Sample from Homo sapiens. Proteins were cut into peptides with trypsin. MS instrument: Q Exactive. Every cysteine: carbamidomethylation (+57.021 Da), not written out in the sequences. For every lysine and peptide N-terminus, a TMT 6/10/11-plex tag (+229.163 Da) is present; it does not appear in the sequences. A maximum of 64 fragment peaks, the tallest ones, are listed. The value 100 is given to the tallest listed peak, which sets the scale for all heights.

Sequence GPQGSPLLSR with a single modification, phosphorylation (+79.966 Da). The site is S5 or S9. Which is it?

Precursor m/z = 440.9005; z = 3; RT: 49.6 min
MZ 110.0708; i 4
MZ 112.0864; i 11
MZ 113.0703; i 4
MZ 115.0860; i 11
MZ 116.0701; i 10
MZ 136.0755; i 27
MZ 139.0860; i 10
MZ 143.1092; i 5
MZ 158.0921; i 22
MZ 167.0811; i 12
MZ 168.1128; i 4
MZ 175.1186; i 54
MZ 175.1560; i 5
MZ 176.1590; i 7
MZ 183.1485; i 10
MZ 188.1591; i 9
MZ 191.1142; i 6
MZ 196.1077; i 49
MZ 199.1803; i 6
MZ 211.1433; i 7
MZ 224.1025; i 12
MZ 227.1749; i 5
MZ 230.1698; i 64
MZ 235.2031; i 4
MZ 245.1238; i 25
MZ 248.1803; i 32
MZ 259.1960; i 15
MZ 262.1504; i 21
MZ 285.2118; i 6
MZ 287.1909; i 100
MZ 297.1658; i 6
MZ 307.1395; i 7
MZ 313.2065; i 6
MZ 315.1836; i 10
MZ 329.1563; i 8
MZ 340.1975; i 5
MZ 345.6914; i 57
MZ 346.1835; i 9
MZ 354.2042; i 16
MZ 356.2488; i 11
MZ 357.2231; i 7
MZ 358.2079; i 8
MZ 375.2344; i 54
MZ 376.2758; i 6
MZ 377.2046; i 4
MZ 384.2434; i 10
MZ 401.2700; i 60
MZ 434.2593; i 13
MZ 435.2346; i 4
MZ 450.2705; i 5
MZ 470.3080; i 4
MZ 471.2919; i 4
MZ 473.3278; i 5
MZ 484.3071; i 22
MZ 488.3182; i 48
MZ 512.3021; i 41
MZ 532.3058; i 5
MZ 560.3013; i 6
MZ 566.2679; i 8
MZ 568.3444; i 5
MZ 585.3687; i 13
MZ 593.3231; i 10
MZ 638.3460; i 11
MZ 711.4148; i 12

With the modification on S5 there is a fit to y2 at 262.1504, y3 at 375.2344 and y4 at 488.3182; with it on S9 there is not. GPQGS(+79.97)PLLSR, modified at S5.

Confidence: confident, 99%
Peak labels:
| m/z | ion |
|---|---|
| 175.12 | y1 |
| 262.15 | y2 |
| 375.23 | y3 |
| 488.32 | y4 |
| 585.37 | y5 |
| 287.19 | b1 |
| 384.24 | b2 |
| 512.30 | b3 |
| 158.09 | y1-NH3 |
| 245.12 | y2-NH3 |
| 357.22 | y3-H2O |
| 358.21 | y3-NH3 |
| 470.31 | y4-H2O |
| 471.29 | y4-NH3 |
| 568.34 | y5-NH3 |
| 711.41 | y7-H3PO4 |
| 638.35 | b5-H3PO4 |
| 259.20 | a1 |
| 356.25 | a2 |
| 484.31 | a3 |
| 183.15 | int(PL-CO) |
| 199.18 | int(LL-CO) |
| 211.14 | int(PL) |
| 227.17 | int(LL) |
| 112.09 | imm. R-NH3 |
| 230.17 | cleaved tag |